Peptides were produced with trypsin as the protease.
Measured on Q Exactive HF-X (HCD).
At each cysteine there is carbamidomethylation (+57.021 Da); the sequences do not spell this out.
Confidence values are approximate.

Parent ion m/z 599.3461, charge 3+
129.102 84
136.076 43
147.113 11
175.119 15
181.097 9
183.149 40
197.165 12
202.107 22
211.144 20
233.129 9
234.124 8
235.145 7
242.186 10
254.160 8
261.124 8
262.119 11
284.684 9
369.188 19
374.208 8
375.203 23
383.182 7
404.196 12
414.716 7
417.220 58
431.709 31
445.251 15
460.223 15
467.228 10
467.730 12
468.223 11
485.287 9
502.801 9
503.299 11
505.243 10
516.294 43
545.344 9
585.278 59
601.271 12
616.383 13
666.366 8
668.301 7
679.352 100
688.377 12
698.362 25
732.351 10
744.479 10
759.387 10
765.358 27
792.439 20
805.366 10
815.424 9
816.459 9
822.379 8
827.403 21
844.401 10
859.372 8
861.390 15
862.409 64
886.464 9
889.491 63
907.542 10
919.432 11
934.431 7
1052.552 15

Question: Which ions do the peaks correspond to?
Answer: 175.12: y1 +R | 417.22: y4 +GAN | 516.29: y5 +V | 679.35: y6 +Y | 792.44: y7 +I | 889.49: y8 +P | 445.25: y8++ | 1052.55: y9 +Y | 242.19: b2 +KI | 503.30: b4 +NF | 616.38: b5 +L | 744.48: b6 +K | 907.54: b7 +Y | 502.80: b8++ +P | 485.29: b4-H2O | 374.21: int(YPI) | 375.20: int(INF) | 136.08: imm(Y)

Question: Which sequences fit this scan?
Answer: KINFLKYPIYVGANR
Chance of being right: 0.99
Not ruled out: none close

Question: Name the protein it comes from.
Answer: Cytochrome f (petA, D1J7B1), residues 171 to 185.

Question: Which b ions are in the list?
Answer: b2, b4, b5, b6, b7 and b8.

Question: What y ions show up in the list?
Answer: y1, y4, y5, y6, y7, y8 and y9.